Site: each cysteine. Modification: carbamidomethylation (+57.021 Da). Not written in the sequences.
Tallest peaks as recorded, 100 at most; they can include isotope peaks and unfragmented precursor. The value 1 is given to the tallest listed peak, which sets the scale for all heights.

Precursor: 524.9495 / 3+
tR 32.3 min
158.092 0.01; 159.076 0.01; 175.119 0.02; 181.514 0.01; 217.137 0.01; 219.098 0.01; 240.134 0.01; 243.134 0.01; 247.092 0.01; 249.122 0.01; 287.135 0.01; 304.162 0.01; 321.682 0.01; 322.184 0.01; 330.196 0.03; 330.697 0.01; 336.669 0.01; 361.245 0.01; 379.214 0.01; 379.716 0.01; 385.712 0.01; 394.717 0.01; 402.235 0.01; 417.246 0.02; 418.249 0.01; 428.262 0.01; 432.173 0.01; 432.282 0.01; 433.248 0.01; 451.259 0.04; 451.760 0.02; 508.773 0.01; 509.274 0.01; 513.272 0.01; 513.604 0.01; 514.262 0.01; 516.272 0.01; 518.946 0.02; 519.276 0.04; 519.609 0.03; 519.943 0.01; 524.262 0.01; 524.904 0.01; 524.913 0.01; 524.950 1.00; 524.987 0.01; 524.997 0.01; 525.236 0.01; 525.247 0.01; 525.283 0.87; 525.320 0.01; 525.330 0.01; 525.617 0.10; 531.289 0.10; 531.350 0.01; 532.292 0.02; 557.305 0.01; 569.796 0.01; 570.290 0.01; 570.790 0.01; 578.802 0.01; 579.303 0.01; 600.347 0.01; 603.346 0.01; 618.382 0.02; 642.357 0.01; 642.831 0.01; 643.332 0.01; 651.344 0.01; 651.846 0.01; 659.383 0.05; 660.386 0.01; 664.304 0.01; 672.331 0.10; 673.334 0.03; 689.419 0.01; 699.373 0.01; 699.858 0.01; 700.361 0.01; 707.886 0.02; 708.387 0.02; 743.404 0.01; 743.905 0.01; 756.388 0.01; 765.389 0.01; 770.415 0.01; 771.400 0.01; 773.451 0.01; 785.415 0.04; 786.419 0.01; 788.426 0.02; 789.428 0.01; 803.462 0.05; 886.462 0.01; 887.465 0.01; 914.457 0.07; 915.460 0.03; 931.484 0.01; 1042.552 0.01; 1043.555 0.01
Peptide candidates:
1. SAIREDIEKNIER - 99%
Modifications: none
Calculated monoisotopic mass: 1571.8267 Da
Backbone bonds with an ion: 12 of 12
Source protein: Uncharacterized protein (CHLRE_06g269950v5, A8HW56)
Organism: Chlamydomonas reinhardtii
Precursor neutral mass: 1571.827 Da
Fragment assignments: 158.09 -> y1-NH3 | 159.08 -> b2 | 175.12 -> y1 | 243.13 -> int. IE | 287.14 -> y2-NH3 | 304.16 -> y2 | 321.68 -> y5-NH3++ | 322.18 -> y5-NH3++ isotope | 330.20 -> y5++ | 330.70 -> y5++ isotope | 336.67 -> b6++ | 385.71 -> y6-H2O++ | 394.72 -> y6++ | 417.25 -> y3 | 418.25 -> y3 isotope | 428.26 -> b4 | 451.26 -> y7++ | 451.76 -> y7++ isotope | 508.77 -> y8++ | 509.27 -> y8++ isotope | 514.26 -> y4-NH3 | 518.95 -> precursor-H2O+++ | 519.28 -> precursor-NH3+++ | 519.61 -> precursor-NH3+++ isotope | 519.94 -> precursor-NH3+++ 2nd isotope | 524.95 -> precursor+++ | 531.29 -> y4 | 532.29 -> y4 isotope | 557.31 -> b5 | 569.80 -> b10-H2O++ | 570.29 -> b10-NH3++ | 570.79 -> b10-NH3++ isotope | 578.80 -> b10++ | 579.30 -> b10++ isotope | 642.36 -> y5-NH3 | 642.83 -> y10-NH3++ | 643.33 -> y10-NH3++ isotope | 651.34 -> y10++ | 651.85 -> y10++ isotope | 659.38 -> y5 | 660.39 -> y5 isotope | 672.33 -> b6 | 673.33 -> b6 isotope | 699.37 -> y11-NH3++ | 707.89 -> y11++ | 708.39 -> y11++ isotope | 743.40 -> y12++ | 743.91 -> y12++ isotope | 770.42 -> y6-H2O | 771.40 -> y6-NH3 | 785.42 -> b7 | 786.42 -> b7 isotope | 788.43 -> y6 | 789.43 -> y6 isotope | 886.46 -> a8 | 887.47 -> a8 isotope | 914.46 -> b8 | 915.46 -> b8 isotope | 1042.55 -> b9 | 1043.56 -> b9 isotope

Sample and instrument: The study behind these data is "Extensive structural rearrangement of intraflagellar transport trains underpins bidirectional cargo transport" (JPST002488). Organism: Chlamydomonas reinhardtii. Experimental condition: strain: CC-4422 (dhc1b-3, mt+); genotype: dhc1b-3 temperature-sensitive dynein-2 heavy chain mutant; material: cilia; treatment: 34 °C for 10 hours, in situ DSSO cross-linking; medium: Tris-acetate-phosphate (TAP); extract: DSSO cross-linked peptides, size exclusion chromatography fraction; fraction: SEC B12. Digestion: trypsin. Mass spectrometer: Orbitrap Eclipse.